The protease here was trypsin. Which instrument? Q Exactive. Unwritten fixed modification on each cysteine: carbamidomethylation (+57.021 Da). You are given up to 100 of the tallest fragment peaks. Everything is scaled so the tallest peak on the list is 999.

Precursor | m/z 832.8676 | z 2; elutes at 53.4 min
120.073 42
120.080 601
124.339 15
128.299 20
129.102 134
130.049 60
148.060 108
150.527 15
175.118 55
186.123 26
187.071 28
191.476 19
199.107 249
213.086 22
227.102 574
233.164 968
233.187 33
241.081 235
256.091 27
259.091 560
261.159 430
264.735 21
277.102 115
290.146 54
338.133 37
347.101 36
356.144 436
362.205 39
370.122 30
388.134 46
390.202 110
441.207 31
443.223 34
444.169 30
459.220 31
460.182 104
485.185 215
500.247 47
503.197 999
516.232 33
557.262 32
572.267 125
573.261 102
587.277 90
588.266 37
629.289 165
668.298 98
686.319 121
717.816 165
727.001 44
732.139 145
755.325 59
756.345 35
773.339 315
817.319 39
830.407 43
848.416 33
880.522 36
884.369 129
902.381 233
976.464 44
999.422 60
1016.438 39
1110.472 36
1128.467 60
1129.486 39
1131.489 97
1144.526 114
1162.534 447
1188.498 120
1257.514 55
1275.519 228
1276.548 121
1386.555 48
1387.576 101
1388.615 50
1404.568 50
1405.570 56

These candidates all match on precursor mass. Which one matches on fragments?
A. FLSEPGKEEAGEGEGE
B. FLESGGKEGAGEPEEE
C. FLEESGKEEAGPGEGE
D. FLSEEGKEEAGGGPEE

B

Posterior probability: 99%
Peak assignments: 148.060 (y1); 277.102 (y2); 503.197 (y4); 817.319 (y8); 1131.489 (y11); 1188.498 (y12); 1275.519 (y13); 1404.568 (y14); 261.159 (b2); 390.202 (b3); 848.416 (b8); 976.464 (b10); 1162.534 (b12); 1388.615 (b14); 130.049 (y1-18); 259.091 (y2-18); 388.134 (y3-18); 485.185 (y4-18); 1257.514 (y13-18); 1386.555 (y14-18); 459.220 (b4-18); 573.261 (b6-18); 830.407 (b8-18); 1144.526 (b12-18); 233.164 (a2); 362.205 (a3); 186.123 (internal GK); 187.071 (internal EG); 199.107 (internal EP-28); 227.102 (internal EP); 338.133 (internal EPE-18); 356.144 (internal EPE); 120.080 (imm F); 1405.570 (y14 M+1)